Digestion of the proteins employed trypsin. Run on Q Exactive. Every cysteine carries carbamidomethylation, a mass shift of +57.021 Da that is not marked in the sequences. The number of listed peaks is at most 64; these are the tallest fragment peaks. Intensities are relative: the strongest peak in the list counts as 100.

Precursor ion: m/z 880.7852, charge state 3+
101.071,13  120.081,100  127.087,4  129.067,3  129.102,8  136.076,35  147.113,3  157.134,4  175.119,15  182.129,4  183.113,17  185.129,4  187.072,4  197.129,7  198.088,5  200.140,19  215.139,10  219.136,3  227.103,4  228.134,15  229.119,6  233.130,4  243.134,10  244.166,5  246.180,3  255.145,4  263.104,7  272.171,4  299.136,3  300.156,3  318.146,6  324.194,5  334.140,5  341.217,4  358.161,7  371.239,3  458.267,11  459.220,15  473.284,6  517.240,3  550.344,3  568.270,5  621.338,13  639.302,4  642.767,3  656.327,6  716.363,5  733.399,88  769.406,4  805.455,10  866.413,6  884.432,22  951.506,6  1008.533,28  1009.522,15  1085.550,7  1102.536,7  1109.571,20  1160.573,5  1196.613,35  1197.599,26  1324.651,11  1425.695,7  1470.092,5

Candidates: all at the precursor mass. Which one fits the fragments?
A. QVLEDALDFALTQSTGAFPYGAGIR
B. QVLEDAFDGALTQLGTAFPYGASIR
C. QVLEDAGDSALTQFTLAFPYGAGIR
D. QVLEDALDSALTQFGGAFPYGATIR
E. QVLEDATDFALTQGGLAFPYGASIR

Result: A, QVLEDALDFALTQSTGAFPYGAGIR. Matched b and y ion counts: 15 for A, 4 for B, 7 for C, 7 for D and 4 for E.

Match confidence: 99%
Interpreted peaks: a1 101.071 | immonium F 120.081 | internal GA 129.067 | immonium Y 136.076 | internal AL-CO 157.134 | y1 175.119 | internal AL 185.129 | internal DA 187.072 | internal LT-H2O 197.129 | a2 200.140 | internal LT 215.139 | b2 228.134 | internal LD 229.119 | internal LE 243.134 | internal DF 263.104 | internal DAL 300.156 | internal PYG 318.146 | b3-NH3 324.194 | internal DFA 334.140 | b3 341.217 | internal LED 358.161 | y5 473.284 | b5-NH3 568.270 | b6-NH3 639.302 | b6 656.327 | y7-NH3 716.363 | y7 733.399 | b7 769.406 | b8-H2O 866.413 | b8 884.432 | y9 951.506 | y10 1008.533 | b10 1102.536 | y11 1109.571 | y12 1196.613 | b11-H2O 1197.599 | y13 1324.651 | y14 1425.695